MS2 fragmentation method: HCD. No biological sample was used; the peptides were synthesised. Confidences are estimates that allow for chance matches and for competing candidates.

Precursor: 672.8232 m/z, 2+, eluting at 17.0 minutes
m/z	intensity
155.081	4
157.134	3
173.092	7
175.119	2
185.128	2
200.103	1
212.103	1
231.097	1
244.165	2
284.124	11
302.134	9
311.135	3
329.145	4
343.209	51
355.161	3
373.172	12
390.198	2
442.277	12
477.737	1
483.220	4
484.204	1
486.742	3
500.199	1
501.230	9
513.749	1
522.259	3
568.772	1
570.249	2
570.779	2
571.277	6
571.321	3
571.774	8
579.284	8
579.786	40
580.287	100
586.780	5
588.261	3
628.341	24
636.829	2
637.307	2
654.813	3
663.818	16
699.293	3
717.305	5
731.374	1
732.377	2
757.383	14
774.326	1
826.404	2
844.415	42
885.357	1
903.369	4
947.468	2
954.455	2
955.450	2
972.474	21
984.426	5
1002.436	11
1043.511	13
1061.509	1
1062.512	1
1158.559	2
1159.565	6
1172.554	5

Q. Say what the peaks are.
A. 155.081: b2-H2O, 173.092: b2, 175.119: y1, 200.103: internal AQ, 231.097: internal TE, 284.124: b3-H2O, 302.134: b3, 311.135: internal EAQ-H2O, 329.145: internal EAQ, 343.209: y3, 355.161: b4-H2O, 373.172: b4, 442.277: y4, 477.737: y9-H2O^2+, 483.220: b5-H2O, 484.204: b5-NH3, 486.742: y9^2+, 501.230: b5, 513.749: y10-NH3^2+, 522.259: y10^2+, 570.249: b6-H2O, 571.321: y5, 586.780: y11^2+, 588.261: b6, 628.341: y6, 637.307: y12^2+, 663.818: precursor-H2O^2+, 699.293: b7-H2O, 717.305: b7, 757.383: y7, 774.326: b8, 826.404: y8-H2O, 844.415: y8, 885.357: b9-H2O, 903.369: b9, 954.455: y9-H2O, 955.450: y9-NH3, 972.474: y9, 984.426: b10-H2O, 1002.436: b10, 1043.511: y10, 1172.554: y11

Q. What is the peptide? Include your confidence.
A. ATEAQSEGEVPAR [confident, 99%]

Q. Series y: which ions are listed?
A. y1, y3, y4, y5, y6, y7, y8, y9, y10, y11 and y12.

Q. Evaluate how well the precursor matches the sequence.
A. Computed m/z 672.8231, giving +0.1 ppm error.